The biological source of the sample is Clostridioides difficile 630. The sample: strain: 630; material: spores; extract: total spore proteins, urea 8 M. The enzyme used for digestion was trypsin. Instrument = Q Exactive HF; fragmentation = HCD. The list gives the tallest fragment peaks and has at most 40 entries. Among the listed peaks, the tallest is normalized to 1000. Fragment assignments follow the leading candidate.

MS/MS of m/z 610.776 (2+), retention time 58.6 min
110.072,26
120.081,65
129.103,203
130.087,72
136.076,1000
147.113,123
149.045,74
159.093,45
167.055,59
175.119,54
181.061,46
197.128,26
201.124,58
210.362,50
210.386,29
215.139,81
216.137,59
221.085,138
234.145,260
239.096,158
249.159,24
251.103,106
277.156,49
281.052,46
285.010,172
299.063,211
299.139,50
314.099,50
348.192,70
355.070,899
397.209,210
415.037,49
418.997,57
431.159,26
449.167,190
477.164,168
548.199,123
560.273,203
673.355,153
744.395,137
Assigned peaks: y1-H2O = 129.10, y1-NH3 = 130.09, immonium Y = 136.08, y1 = 147.11, b2-H2O = 181.06, y2-H2O = 216.14, y2 = 234.15, int LY-CO = 249.16, int YS = 251.10, int LY = 277.16, b3 = 314.10, int YAL = 348.19, y3 = 397.21, a4 = 449.17, b4 = 477.16, b5 = 548.20, y4 = 560.27, y5 = 673.36, y6 = 744.40
Call: (pyro)-QSDYALYYSK, high, 99%
Mods: cyclisation to pyroglutamate on the N-terminus
Calculated monoisotopic mass: 1219.5397 Da
Intensity explained: 58%
Backbone bonds with an ion: 7 of 9